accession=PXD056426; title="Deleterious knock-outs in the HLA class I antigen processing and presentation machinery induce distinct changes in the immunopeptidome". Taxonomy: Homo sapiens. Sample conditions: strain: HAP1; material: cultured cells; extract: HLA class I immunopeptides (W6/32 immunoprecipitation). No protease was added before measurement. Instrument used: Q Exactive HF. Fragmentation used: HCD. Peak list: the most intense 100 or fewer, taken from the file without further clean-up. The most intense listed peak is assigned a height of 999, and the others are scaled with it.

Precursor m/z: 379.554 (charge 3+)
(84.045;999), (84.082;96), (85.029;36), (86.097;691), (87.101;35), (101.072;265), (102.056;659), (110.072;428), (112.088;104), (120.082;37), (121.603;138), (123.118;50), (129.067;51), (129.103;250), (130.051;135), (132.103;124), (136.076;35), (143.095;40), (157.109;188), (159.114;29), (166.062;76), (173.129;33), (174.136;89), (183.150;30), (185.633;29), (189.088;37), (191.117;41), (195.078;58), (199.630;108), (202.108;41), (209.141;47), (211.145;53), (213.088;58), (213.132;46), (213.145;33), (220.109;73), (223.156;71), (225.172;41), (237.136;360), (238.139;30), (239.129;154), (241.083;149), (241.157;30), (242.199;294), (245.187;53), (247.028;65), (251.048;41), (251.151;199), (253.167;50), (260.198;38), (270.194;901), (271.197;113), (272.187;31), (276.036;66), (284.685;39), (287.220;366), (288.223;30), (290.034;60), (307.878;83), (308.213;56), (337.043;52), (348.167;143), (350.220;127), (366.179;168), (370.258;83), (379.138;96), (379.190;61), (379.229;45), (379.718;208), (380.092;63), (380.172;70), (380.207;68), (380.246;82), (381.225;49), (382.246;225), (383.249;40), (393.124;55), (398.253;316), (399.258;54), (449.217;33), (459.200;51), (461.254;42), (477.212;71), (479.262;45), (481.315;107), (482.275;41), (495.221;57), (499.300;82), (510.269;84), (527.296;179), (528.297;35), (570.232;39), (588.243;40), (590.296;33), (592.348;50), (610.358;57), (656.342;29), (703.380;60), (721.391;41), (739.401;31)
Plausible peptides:
  RLQEEVHLL (near certain)
Elemental formula: C50H85N15O15 | Bond coverage: 7 of 8 | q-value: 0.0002 | Source protein: Kazrin (KAZN, Q674X7) | Location: 84-92 | Observed mass: 1135.640 Da | Order not shown by the fragments: R1-L2
Peak labels: 84.045 immonium E-H2O, 270.194 b2, 86.097 immonium L/I, 102.056 immonium E, 110.072 immonium H, 398.253 b3, 242.199 a2, 101.072 immonium Q, 382.246 y3, 527.296 b4, 366.179 int EVH, 348.167 int EVH-H2O, 350.220 int VHL, 132.103 y1, 271.197 b2 M+1, 199.630 b3^2, 481.315 y4, 112.088 immonium R-NH3, 510.269 b4-NH3, 370.258 a3, 499.300 a4, 610.358 y5, 495.221 int EEVH, 399.258 b3 M+1, 245.187 y2, 592.348 y5-H2O, 253.167 b2-NH3, 381.225 b3-NH3, 479.262 int EVHL, 191.117 b3-NH3^2, 721.391 y6-H2O, 383.249 y3 M+1, 528.297 b4 M+1, 87.101 immonium L/I M+1, 739.401 y6, 656.342 b5